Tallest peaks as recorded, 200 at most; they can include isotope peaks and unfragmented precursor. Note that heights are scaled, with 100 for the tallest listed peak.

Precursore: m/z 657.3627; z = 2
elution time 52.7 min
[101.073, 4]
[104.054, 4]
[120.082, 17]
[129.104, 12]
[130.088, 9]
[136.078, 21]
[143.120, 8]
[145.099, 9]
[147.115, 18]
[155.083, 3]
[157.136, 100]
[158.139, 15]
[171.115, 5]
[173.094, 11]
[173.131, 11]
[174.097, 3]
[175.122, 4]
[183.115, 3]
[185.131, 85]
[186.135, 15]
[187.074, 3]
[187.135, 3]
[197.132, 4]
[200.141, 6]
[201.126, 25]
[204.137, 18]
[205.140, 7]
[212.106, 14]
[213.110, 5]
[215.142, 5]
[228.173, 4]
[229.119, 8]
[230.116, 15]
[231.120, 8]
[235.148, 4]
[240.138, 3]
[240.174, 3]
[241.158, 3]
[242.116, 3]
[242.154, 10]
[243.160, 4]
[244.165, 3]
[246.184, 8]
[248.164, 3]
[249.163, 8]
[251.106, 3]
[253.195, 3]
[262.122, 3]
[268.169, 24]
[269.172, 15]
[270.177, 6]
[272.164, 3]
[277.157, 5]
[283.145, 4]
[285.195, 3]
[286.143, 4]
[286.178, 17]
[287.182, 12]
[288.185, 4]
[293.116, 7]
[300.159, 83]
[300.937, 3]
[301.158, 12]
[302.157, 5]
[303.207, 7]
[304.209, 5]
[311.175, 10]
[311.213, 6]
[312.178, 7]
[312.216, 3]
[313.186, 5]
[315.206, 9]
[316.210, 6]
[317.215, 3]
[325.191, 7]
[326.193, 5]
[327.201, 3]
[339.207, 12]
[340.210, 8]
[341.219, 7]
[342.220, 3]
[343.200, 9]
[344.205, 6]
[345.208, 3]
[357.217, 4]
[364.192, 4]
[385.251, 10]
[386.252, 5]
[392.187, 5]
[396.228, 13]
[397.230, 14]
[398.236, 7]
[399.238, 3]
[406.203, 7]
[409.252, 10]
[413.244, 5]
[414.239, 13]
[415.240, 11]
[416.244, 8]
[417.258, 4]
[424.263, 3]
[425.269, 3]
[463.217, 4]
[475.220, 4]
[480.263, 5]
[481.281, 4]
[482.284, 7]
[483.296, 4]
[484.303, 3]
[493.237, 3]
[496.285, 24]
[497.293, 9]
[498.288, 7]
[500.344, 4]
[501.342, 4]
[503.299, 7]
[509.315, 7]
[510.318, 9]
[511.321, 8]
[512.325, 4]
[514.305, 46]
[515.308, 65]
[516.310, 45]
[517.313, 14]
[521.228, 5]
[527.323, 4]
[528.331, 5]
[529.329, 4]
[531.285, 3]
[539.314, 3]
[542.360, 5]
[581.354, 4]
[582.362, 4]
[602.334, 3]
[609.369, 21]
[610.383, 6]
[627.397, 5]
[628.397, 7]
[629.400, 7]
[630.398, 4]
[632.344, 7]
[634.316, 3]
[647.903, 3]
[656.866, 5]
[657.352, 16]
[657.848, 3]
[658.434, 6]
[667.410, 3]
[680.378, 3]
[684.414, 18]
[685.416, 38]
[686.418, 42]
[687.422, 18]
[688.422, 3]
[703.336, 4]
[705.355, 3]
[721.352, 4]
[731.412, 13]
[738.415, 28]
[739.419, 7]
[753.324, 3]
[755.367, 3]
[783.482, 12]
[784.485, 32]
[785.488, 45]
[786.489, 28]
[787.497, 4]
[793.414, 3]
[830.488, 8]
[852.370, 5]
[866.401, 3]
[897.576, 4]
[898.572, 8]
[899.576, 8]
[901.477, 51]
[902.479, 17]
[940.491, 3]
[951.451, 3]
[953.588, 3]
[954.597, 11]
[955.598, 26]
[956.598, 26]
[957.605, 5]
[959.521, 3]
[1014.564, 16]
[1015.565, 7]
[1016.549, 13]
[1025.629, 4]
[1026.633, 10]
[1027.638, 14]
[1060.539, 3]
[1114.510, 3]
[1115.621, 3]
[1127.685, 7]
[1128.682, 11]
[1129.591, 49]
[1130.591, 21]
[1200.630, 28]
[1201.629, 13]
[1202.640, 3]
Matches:
#1 IADLYELSYVK (prob. 99%)
Modifications: none
Monoisotopic mass: 1312.6915 Da
Error: +14.7 ppm
Matched intensity: 34%
Backbone bonds with an ion: 10 of 10
From protein: 2-succinyl-5-enolpyruvyl-6-hydroxy-3-cyclohexene-1-carboxylate synthase (menD, A0A9Q3XTB0)
Protein positions: 488-498
Taxon: Leuconostoc gasicomitatum
Precursor neutral mass: 1312.711 Da
Residues whose order the peaks leave open: none
Assigned peaks: {"129.10": "y1-H2O", "130.09": "y1-NH3", "136.08": "immonium Y", "147.12": "y1", "157.14": "a2", "158.14": "a2 M+1", "185.13": "b2", "186.14": "b2 M+1", "228.17": "y2-H2O", "246.18": "y2", "272.16": "a3", "300.16": "b3", "364.19": "internal-LSY", "385.25": "a4", "386.25": "a4 M+1", "392.19": "internal-DLY", "406.20": "internal-LYE", "409.25": "y3", "413.24": "b4", "493.24": "internal-YELS", "496.29": "y4", "497.29": "y4 M+1", "521.23": "internal-DLYE", "609.37": "y5", "705.36": "b6", "738.42": "y6", "739.42": "y6 M+1", "901.48": "y7", "902.48": "y7 M+1", "1014.56": "y8", "1015.57": "y8 M+1", "1129.59": "y9", "1130.59": "y9 M+1", "1200.63": "y10", "1201.63": "y10 M+1", "1202.64": "y10 M+2"}

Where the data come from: Sample details: material: bacterial cells; medium: meat simulation medium; time: exponential growth phase. Digested with trypsin. Fragmentation: HCD; instrument: Q Exactive HF-X.